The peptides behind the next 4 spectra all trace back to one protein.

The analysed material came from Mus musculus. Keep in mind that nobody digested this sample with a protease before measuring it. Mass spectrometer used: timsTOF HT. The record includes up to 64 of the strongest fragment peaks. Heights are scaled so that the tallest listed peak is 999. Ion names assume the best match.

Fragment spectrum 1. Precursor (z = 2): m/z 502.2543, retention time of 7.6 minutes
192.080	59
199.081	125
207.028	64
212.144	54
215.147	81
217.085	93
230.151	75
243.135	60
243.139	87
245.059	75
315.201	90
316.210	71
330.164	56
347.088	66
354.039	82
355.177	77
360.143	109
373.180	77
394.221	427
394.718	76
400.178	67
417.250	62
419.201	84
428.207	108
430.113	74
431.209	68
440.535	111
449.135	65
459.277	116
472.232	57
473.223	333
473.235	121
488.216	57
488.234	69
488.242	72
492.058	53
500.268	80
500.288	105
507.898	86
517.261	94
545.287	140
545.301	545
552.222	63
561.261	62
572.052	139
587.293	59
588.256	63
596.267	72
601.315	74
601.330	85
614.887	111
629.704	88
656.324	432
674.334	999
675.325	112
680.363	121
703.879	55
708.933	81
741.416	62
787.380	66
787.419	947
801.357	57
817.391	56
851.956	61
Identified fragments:
mz,ion
315.201,y3
545.287,y5
674.334,y6
787.419,y7
394.221,y7(2+)
217.085,b2
330.164,b3
588.256,b5
817.391,b7
656.324,y6-18
473.223,int IEET
488.234,int EETK
Interpretation: SEIEETKPA, very strong, 99%

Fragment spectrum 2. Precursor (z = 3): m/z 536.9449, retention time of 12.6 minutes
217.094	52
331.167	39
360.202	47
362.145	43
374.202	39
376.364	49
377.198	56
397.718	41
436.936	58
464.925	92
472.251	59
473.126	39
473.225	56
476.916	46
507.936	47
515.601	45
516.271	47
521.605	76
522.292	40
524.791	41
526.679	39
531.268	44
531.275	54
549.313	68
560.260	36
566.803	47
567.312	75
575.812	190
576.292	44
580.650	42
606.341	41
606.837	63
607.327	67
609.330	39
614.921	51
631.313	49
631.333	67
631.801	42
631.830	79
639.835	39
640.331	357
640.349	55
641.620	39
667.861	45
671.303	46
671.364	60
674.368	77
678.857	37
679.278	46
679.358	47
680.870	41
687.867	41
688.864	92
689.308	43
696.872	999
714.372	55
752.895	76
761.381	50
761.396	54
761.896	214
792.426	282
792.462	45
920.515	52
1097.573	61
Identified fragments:
mz,ion
792.426,y7
920.515,y8
575.812,y10(2+)
640.331,y11(2+)
696.872,y12(2+)
761.396,y13(2+)
507.936,y13(3+)
689.308,b6
714.372,b13(2+)
566.803,y10-18(2+)
631.333,y11-18(2+)
687.867,y12-18(2+)
531.268,precursor-17(3+)
473.225,int IEET
631.830,y11-18(2+) 13C
Interpretation: SEIEETKPAKTVNY, very strong, 99%

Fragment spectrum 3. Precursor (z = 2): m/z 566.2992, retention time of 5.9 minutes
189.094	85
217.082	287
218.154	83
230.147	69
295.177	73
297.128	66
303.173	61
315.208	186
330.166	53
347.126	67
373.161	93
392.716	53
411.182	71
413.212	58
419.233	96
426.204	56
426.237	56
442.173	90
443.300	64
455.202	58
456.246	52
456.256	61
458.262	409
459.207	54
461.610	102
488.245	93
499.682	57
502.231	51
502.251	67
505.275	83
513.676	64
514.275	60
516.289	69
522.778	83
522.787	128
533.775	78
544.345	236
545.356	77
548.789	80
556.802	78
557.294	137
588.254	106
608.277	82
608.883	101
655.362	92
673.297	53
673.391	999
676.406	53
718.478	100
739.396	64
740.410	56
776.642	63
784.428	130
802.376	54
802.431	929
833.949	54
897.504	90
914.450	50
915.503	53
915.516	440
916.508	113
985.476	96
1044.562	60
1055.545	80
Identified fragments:
mz,ion
218.154,y2
315.208,y3
443.300,y4
544.345,y5
673.391,y6
802.431,y7
915.516,y8
458.262,y8(2+)
1044.562,y9
522.778,y9(2+)
217.082,b2
330.166,b3
459.207,b4
588.254,b5
914.450,b8
985.476,b9
784.428,y7-18
392.716,y7-18(2+)
897.504,y8-18
514.275,y9-17(2+)
557.294,precursor-18(2+)
456.246,int ETKP
Interpretation: SEIEETKPAK, very strong, 99%

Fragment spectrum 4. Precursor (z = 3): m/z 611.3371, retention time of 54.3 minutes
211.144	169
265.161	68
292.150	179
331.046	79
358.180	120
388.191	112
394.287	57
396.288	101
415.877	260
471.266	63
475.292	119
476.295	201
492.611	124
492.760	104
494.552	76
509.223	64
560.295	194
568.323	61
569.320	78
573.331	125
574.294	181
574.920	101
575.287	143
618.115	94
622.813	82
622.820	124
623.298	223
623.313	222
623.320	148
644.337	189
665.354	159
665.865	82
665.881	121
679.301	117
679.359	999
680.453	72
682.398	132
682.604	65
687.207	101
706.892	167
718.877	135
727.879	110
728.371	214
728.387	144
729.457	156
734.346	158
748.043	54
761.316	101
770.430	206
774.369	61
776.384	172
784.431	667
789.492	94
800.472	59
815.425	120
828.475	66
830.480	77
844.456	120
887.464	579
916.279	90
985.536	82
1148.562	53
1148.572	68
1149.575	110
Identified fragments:
mz,ion
475.292,y4
774.369,b6
887.464,b7
492.760,b8(2+)
574.294,b9(2+)
622.813,b10(2+)
679.359,b11(2+)
727.879,b12(2+)
784.431,b13(2+)
509.223,b4-17
718.877,b12-18(2+)
728.387,b12(2+) 13C
Interpretation: MTHRTFIPYPLPLFV, very strong, 99%

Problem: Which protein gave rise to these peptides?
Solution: NADH dehydrogenase [ubiquinone] 1 alpha subcomplex subunit 9, mitochondrial (Ndufa9, Q9DC69).

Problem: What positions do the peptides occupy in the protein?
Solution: MTHRTFIPYPLPLFV (283-297), SEIEETKPA (364-372), SEIEETKPAK (364-373), SEIEETKPAKTVNY (364-377).

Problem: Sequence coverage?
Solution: 29 of 377 residues (8%).